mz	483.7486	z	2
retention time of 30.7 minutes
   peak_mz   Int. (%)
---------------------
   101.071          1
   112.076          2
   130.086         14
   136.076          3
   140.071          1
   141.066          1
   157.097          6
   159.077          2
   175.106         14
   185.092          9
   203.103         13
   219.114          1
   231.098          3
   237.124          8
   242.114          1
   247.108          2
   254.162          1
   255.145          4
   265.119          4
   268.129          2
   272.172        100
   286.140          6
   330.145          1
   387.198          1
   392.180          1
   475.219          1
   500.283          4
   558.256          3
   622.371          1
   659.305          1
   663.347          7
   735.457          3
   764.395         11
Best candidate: TTTYIDPR
Certainty: 99%
Could also be: n/a
Mods: none
Theoretical neutral mass: 965.4818 Da
Organism: Homo sapiens
Interpreted peaks: 272.17 -> y2 | 175.11 -> a2 | 203.10 -> b2 | 764.40 -> y6 | 185.09 -> b2-H2O | 237.12 -> TY-CO internal | 663.35 -> y5 | 286.14 -> b3-H2O | 500.28 -> y4 | 265.12 -> TY internal | 255.15 -> y2-NH3 | 136.08 -> immonium Y | 247.11 -> TY-H2O internal | 254.16 -> y2-H2O | 392.18 -> YID internal | 387.20 -> y3

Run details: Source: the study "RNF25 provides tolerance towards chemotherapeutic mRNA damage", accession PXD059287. Taxonomy: Homo sapiens. Sample conditions: strain: HAP1; material: cells; dose: 5 µM; time: 4 hours; extract: diGly (ubiquitin remnant) peptide enrichment. Digestion protease: trypsin. Note that the data were acquired on Q Exactive Plus with HCD fragmentation.